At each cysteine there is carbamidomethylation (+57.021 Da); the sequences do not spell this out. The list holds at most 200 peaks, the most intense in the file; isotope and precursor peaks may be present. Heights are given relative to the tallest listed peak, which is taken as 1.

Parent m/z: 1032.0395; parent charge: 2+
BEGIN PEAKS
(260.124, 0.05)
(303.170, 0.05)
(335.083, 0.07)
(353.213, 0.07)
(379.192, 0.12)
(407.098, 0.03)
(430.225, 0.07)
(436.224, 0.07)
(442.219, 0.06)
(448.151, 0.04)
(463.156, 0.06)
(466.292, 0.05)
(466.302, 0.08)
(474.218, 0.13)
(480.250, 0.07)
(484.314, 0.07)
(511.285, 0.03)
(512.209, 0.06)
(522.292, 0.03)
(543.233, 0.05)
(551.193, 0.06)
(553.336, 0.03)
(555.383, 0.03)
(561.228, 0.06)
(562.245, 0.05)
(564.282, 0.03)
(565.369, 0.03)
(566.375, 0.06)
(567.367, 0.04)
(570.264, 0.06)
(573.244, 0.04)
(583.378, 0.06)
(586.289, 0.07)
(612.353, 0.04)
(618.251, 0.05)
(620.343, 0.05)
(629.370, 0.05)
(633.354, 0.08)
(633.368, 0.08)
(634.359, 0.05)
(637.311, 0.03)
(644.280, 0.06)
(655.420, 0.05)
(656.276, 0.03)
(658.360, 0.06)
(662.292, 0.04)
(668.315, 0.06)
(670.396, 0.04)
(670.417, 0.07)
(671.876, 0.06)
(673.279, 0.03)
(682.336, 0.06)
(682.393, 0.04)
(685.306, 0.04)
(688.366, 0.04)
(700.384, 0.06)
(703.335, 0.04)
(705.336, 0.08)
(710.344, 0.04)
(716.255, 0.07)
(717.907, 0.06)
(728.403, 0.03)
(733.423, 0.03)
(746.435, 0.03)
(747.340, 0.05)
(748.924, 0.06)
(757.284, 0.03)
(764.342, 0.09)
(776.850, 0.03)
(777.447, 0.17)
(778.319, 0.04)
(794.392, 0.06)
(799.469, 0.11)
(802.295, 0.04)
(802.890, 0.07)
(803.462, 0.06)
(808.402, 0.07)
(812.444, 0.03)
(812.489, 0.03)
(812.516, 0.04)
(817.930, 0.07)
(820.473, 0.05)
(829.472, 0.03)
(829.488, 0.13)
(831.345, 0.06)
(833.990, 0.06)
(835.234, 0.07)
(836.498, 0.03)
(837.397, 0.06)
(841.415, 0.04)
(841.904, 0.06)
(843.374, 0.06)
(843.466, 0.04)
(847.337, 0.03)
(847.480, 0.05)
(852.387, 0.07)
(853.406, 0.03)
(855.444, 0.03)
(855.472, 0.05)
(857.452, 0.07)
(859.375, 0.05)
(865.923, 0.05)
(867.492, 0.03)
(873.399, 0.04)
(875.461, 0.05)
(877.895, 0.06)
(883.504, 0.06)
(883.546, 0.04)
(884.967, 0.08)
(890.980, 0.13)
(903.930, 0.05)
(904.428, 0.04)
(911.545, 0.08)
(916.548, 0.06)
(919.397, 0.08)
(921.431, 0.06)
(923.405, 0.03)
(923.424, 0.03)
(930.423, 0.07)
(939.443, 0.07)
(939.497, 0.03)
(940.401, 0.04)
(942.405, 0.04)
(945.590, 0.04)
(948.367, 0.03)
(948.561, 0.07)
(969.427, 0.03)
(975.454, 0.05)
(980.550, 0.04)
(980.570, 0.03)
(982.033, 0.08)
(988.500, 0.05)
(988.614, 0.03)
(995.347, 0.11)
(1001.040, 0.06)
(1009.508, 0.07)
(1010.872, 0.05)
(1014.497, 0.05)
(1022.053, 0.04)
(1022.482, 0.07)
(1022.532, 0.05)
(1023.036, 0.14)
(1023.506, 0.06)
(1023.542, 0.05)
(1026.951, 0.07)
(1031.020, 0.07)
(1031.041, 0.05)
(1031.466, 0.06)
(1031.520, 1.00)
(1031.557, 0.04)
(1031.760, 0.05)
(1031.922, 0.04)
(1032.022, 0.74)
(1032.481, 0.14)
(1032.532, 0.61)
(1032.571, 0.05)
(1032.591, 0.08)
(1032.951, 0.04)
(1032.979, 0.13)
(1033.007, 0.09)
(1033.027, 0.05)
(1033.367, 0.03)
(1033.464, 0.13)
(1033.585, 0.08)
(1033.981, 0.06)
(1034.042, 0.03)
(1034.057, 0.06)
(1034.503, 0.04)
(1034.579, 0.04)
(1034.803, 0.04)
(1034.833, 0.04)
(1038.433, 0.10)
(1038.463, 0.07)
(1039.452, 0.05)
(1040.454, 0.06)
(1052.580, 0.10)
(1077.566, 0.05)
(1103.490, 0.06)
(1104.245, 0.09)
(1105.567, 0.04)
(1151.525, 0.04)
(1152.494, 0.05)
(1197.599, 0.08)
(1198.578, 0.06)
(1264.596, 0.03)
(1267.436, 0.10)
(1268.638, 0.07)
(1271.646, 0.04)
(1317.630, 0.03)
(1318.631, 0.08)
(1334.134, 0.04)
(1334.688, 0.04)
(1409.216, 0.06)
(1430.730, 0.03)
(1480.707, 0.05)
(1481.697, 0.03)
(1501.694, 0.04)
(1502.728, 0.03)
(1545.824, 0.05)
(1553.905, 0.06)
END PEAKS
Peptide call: LYSGVLITLENCLLPDDK - tentative, 60%
Precursor neutral mass: 2062.064 Da
Fragment ions:
474.218  y4
700.384  y6
1103.490  y9
1317.630  y11
1430.730  y12
633.354  b6
746.435  b7
847.480  b8
1198.578  y10-18
884.967  y16-18^2+
829.488  b8-18
1023.036  parent-18^2+
634.359  b6 isotope
1023.542  parent-18^2+ isotope
Likely also present: ADCTITMADSDFLALMTGK [z=2] - y4 436.224, b4 448.151, y6 620.343, y7 733.423

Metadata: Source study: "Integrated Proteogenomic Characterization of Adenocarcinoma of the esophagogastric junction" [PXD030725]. The origin of the sample is Homo sapiens. Experimental condition: material: esophagogastric junction tissue. Proteolysis: trypsin. Data acquired on autoflex.